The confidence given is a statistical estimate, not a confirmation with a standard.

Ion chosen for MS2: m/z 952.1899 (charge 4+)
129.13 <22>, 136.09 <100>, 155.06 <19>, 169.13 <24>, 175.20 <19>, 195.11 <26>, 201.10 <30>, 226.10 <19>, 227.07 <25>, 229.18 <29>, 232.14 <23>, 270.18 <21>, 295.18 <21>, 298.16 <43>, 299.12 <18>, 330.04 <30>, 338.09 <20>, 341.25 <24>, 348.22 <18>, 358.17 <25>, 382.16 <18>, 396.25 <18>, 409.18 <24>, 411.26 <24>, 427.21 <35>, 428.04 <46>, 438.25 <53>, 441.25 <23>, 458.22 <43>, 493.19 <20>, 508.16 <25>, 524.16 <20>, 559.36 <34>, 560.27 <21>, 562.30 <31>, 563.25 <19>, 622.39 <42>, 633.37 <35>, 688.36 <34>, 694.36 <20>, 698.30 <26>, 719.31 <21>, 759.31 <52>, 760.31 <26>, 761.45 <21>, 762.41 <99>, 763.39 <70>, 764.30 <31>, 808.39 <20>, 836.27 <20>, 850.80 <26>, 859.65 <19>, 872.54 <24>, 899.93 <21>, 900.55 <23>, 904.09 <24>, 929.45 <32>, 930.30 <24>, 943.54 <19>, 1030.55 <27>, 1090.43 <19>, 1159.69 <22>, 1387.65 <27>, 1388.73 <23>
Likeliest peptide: no confident match
Measured neutral mass: 3804.730 Da

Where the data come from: The biological material was derived from Mus musculus. What were the spectra measured on? Orbitrap Fusion Lumos. MS2 resolution: low (0.5 m/z tolerance).